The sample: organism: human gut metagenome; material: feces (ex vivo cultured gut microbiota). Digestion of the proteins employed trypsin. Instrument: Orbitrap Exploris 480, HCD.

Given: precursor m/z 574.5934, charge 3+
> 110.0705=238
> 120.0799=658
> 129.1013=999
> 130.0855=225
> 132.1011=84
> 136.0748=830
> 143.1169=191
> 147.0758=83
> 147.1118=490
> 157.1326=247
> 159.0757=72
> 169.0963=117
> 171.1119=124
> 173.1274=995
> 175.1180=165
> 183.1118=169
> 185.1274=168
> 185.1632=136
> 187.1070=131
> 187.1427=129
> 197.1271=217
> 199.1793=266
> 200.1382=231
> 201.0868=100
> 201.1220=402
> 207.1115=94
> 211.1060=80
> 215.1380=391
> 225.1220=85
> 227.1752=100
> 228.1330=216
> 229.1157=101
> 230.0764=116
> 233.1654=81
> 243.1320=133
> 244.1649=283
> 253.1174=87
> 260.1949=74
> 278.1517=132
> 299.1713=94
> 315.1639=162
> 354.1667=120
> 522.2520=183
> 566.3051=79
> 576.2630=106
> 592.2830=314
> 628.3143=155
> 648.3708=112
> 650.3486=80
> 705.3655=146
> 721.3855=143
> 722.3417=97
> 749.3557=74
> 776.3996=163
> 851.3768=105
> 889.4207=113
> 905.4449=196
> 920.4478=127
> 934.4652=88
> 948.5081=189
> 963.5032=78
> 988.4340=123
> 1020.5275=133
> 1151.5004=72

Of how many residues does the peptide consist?
It has 14 residues.

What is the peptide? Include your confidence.
  LNDVEYHESIDEMK: 0.99

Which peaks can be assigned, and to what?
147.1118 = y1 | 278.1517 = y2 | 722.3417 = y6 | 851.3768 = y7 | 988.4340 = y8 | 1151.5004 = y9 | 228.1330 = b2 | 129.1013 = y1-H2O | 130.0855 = y1-NH3 | 211.1060 = b2-NH3 | 200.1382 = a2 | 315.1639 = a3 | 110.0705 = Imm-H | 136.0748 = Imm-Y

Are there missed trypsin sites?
No.